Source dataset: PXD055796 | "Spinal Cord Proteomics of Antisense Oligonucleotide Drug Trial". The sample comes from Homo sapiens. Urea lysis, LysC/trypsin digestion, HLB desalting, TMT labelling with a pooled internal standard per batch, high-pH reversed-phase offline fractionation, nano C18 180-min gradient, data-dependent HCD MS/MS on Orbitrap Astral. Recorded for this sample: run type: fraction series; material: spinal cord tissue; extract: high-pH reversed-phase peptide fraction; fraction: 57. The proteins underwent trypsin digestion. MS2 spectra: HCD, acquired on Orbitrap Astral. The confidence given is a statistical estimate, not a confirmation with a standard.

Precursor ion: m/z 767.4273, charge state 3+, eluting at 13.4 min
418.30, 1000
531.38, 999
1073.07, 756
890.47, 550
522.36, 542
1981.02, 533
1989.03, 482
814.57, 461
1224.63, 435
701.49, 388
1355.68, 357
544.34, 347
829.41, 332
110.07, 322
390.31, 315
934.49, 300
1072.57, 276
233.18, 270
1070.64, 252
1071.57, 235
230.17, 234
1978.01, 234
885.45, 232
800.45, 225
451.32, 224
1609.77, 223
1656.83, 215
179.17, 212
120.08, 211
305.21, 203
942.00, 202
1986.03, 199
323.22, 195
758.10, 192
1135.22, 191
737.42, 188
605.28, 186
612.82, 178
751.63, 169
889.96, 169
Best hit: [TMTpro]-LILGLMMPPAHYDAK[TMTpro], carrying a sodium ion in place of a proton (+21.982 Da) at an undetermined site (high)
Precursor neutral mass: 2299.260 Da
Peak labels:
418.30, 1000 <b1>
531.38, 999 <b2>
1073.07, 756 <?>
890.47, 550 <?>
522.36, 542 <y2>
1981.02, 533 <?>
1989.03, 482 <?>
814.57, 461 <b5>
1224.63, 435 <y8>
701.49, 388 <b4>
1355.68, 357 <y9>
544.34, 347 <?>
829.41, 332 <?>
110.07, 322 <H immonium>
390.31, 315 <a1>
934.49, 300 <?>
1072.57, 276 <?>
233.18, 270 <?>
1070.64, 252 <?>
1071.57, 235 <?>
230.17, 234 <?>
1978.01, 234 <?>
885.45, 232 <y13^2+>
800.45, 225 <?>
451.32, 224 <y1>
1609.77, 223 <?>
1656.83, 215 <y12>
179.17, 212 <?>
120.08, 211 <?>
305.21, 203 <whole tag>
942.00, 202 <y14^2+>
1986.03, 199 <?>
323.22, 195 <?>
758.10, 192 <?>
1135.22, 191 <?>
737.42, 188 <?>
605.28, 186 <?>
612.82, 178 <y8^2+>
751.63, 169 <?>
889.96, 169 <b13^2+>